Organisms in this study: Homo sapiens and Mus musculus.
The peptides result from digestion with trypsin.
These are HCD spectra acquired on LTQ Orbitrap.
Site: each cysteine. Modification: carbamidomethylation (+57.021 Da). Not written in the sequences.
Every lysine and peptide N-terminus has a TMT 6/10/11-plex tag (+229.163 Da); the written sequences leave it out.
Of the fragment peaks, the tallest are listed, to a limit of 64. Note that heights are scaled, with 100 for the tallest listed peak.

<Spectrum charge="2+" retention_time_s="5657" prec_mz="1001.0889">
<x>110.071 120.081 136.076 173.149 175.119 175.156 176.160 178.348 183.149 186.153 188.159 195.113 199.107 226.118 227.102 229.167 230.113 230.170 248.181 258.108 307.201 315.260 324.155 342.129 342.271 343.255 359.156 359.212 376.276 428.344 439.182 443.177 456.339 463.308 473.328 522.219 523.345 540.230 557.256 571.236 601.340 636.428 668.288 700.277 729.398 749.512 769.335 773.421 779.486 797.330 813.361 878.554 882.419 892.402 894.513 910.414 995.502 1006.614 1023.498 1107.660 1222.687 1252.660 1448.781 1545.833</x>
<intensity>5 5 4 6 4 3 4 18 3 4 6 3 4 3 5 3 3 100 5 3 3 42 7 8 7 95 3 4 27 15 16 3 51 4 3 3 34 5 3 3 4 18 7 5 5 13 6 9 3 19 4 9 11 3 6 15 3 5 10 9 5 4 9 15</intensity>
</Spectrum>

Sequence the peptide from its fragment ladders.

The neutral mass is 2000.163 Da for the 2+ precursor at m/z 1001.0889.

The y ions, taken from the C-terminus, build up from water plus a proton (19.018):
y1 376.276: +357.258 = K(+229.16)
y2 523.345: +147.069 = F
y3 636.428: +113.083 = L/I
y4 749.512: +113.084 = L/I
y5 878.554: +129.042 = E
y6 1006.614: +128.060 = Q
y7 1107.660: +101.046 = T
y8 1222.687: +115.027 = D
y10 1448.781: +226.094 = a gap (could be E + P, in either order)
y11 1545.833: +97.052 = P
Gap between the last y ion and the whole peptide (MH+): 455.34 = tentatively L/I + L/I, after taking off the terminal +229.16

b-ion ladder, read starting at the N-terminus, from a single proton (1.007):
b1 343.255: +342.248 = L/I with the terminal +229.16
b2 456.339: +113.084 = L/I
b ion 779.486: +323.147 = a gap (could be H + W, in either order)
b ion 894.513: +115.027 = D
b ion 1252.660: +358.147 = a gap (residues unknown)

Putting the steps together: LLP[226.094]DTQELLFK. This is not a full sequence. Each L may be isoleucine.

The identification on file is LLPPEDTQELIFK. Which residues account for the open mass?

PE weighs 226.095, for the gap of 226.094.
The whole peptide comes to 2000.160 Da, against 2000.163 measured.

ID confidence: almost certain
Interpreted peaks: 376.276: y1, 523.345: y2, 636.428: y3, 749.512: y4, 878.554: y5, 1006.614: y6, 1107.660: y7, 1222.687: y8, 1448.781: y10, 1545.833: y11, 773.421: y11²⁺, 343.255: b1, 456.339: b2, 779.486: b5, 894.513: b6, 1252.660: b9, 315.260: a1, 428.344: a2, 195.113: int(PP), 199.107: int(PE-CO), 227.102: int(PE), 230.113: int(TQ), 258.108: int(QE), 324.155: int(PPE), 342.129: int(PED), 359.156: int(TQE), 439.182: int(PPED), 443.177: int(PEDT), 540.230: int(PPEDT), 571.236: int(PEDTQ), 668.288: int(PPEDTQ), 700.277: int(PEDTQE), 120.081: immonium F, 230.170: whole tag